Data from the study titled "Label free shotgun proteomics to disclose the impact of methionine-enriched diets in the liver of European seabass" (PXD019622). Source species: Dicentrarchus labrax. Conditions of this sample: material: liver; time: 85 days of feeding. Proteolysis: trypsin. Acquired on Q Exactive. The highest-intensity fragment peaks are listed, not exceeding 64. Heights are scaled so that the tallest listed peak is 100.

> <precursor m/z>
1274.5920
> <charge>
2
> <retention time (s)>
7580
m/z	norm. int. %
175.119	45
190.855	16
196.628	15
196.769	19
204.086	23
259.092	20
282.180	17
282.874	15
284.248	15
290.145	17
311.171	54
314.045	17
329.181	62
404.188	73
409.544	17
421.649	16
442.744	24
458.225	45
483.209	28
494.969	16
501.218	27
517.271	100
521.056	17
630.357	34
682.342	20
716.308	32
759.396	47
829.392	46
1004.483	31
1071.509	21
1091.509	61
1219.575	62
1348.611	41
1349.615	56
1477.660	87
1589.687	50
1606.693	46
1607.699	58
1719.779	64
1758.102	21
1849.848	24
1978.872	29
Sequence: ISQLEEELEEEQSNMEILNDR 99%
PTMs: none
Precursor error: +1.9 ppm
Share of listed intensity explained: 76%
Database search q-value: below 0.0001
Taxon: Dicentrarchus labrax
Neutral mass: 2547.169 Da
Residues the ladder does not order: I1-Q3, L4-E7, N14-M15
Interpreted peaks: 175.12: y_1, 259.09: internal-EE, 290.15: y_2, 311.17: b_3-18, 329.18: b_3, 404.19: y_3, 458.23: internal-SQLE, 501.22: internal-LEEE, 517.27: y_4, 630.36: y_5, 682.34: b_6-18, 759.40: y_6, 829.39: b_7, 1004.48: y_8, 1071.51: b_9, 1091.51: y_9, 1219.58: y_10, 1348.61: y_11, 1349.62: y_11 isotope, 1477.66: y_12, 1589.69: y_13-17, 1606.69: y_13, 1607.70: y_13 isotope, 1719.78: y_14